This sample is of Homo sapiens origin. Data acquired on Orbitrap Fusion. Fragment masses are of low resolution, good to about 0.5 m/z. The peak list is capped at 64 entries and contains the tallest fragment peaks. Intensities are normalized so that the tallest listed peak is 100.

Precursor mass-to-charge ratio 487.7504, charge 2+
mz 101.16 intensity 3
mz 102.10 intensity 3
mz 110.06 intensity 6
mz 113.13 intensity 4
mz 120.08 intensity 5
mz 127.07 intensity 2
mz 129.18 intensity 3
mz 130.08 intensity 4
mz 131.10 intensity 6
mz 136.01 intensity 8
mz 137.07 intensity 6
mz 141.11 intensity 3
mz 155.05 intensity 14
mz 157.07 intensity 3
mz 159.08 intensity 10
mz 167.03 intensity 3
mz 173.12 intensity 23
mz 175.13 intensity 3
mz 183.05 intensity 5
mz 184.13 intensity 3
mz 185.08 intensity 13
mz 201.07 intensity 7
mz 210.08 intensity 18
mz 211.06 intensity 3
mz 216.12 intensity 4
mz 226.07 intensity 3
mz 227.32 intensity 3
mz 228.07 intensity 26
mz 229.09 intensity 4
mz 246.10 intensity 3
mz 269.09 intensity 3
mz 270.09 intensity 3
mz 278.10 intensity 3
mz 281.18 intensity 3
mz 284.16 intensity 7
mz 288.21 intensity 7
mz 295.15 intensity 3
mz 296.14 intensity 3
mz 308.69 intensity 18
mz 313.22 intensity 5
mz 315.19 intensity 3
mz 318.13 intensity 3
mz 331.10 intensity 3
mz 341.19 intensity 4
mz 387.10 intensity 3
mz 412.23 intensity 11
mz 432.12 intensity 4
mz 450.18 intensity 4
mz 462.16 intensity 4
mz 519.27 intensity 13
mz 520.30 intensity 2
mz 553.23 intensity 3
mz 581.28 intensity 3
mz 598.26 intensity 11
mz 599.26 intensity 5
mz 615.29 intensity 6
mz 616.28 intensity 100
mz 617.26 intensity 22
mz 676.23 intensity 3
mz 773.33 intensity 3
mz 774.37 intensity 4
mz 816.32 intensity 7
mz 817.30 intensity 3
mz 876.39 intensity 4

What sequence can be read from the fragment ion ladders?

Precursor (2+) at m/z 487.7504: neutral mass 973.486 Da.

The y ladder begins at 19.018 (water plus a proton) and is read from the C-terminus:
y 185.08: +166.06 = an open gap
y 462.16: +277.08 = a gap that may be N + Y (this step gives no order)
y 519.27: +57.11 = G
y 616.28: +97.01 = P
y 816.32: +200.04 = a gap that may be A + E, or L/I + S, or T + V (this step gives no order)
Between the last y ion and the whole peptide (MH+): 158.17 = a gap that may be A + S, or G + T (this step gives no order)

b series, N-terminal residue first, counted from a proton (1.007):
b2 159.08: +158.07 = a gap that may be A + S, or G + T (this step gives no order)
b3 246.10: +87.02 = S
b 676.23: +430.13 = an open gap
Step from the final b ion to the whole peptide (MH+ - H2O): 280.25 = an open gap

b 246.10 plus y 616.28 differs from the neutral mass plus two protons by 113.12 = L/I
b 676.23 plus y 462.16 differs from the neutral mass plus two protons by 162.89 = Y
b 676.23 plus y 185.08 differs from the neutral mass plus two protons by 114.19 = N

What the steps support is {158.07}SLPGYN{166.06}; they leave the rest open. L stands for leucine or isoleucine, which have the same mass.

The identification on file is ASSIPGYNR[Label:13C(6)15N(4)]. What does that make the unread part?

- AS: calculated 158.069, observed 158.07
- R[Label:13C(6)15N(4)]: calculated 166.109, observed 166.06
Peptide mass: 973.486 Da (calculated).

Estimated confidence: 99%
Matched peaks: a2 at 131.10; Imm-Y at 136.01; b2-H2O at 141.11; b2 at 159.08; y1 at 185.08; b3-H2O at 228.07; b3 at 246.10; y2-H2O at 281.18; y5 2+ at 308.69; b4-H2O at 341.19; y3 at 462.16; y4 at 519.27; y4 13C at 520.30; y5-H2O at 598.26; y5 at 616.28; y5 13C at 617.26; b7 at 676.23; b8-NH3 at 773.33; y7 at 816.32; y7 13C at 817.30